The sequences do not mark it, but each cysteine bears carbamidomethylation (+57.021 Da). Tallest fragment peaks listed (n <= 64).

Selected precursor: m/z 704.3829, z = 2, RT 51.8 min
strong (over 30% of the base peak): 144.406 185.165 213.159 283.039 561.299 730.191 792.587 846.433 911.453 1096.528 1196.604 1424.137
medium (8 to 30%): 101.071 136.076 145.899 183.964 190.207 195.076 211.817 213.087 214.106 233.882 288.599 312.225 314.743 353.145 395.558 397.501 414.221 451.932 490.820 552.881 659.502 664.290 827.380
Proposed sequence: VLVGQSNTYIASR
Estimated confidence: 0.90
Not ruled out: n/a
Molecular formula: C61H102N18O20
Theoretical neutral mass: 1406.7518 Da
Error: -0.4 ppm
Explained intensity: 34%
Cleavages seen: 3 of 12
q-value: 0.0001
Residues whose order the peaks leave open: V1-L2, G4-Q5, S6-R13
Peaks accounted for:
* 101.07 = imm(Q)
* 136.08 = imm(Y)
* 185.17 = a2
* 213.16 = b2
* 312.23 = b3
* 911.45 = y8
* 1096.53 = y10

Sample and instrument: Sampled organism(s): Sparus aurata. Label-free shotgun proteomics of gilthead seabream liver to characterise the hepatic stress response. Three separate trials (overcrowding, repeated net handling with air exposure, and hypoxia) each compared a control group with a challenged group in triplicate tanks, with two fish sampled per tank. Sample details: material: liver; trial: overcrowding; time: 54 days. Digestion protease: trypsin. Acquisition was done on Q Exactive.